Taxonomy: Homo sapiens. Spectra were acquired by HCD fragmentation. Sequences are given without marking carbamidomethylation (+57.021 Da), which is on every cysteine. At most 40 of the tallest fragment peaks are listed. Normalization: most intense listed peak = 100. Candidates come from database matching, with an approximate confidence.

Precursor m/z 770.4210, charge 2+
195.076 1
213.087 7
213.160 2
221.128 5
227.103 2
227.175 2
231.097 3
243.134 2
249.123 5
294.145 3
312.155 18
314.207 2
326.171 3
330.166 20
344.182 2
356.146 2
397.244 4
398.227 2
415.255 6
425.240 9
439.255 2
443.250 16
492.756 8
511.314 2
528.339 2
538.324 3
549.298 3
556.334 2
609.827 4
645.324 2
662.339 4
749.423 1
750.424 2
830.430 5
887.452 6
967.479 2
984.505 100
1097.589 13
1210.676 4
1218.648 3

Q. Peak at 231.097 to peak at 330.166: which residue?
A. Gap of 99.069 observed, consistent with residue mass 99.068 for valine (V).

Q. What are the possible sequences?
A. Q[Deamidated]TVILPGPAPWGFR (very high)

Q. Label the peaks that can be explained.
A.
- 984.505: y9
- 330.166: b3
- 312.155: b3-H2O
- 443.250: b4
- 1097.589: y10
- 425.240: b4-H2O
- 492.756: y9²⁺
- 213.087: b2-H2O
- 415.255: a4
- 887.452: y8
- 830.430: y7
- 662.339: y5
- 1210.676: y11
- 538.324: b5-H2O
- 1218.648: b12
- 549.298: y10²⁺
- 231.097: b2
- 967.479: y9-NH3
- 528.339: a5
- 314.207: int. TVI
- 227.175: int. IL
- 213.160: int. VI
- 556.334: b5

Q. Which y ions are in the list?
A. y5, y7, y8, y9, y10 and y11.

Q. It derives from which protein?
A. PDZ and LIM domain protein 3 (PDLIM3, Q53GG5), residues 3 to 16.

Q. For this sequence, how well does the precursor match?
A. The calculated m/z equals 770.4196; accordingly, the error equals +1.9 ppm.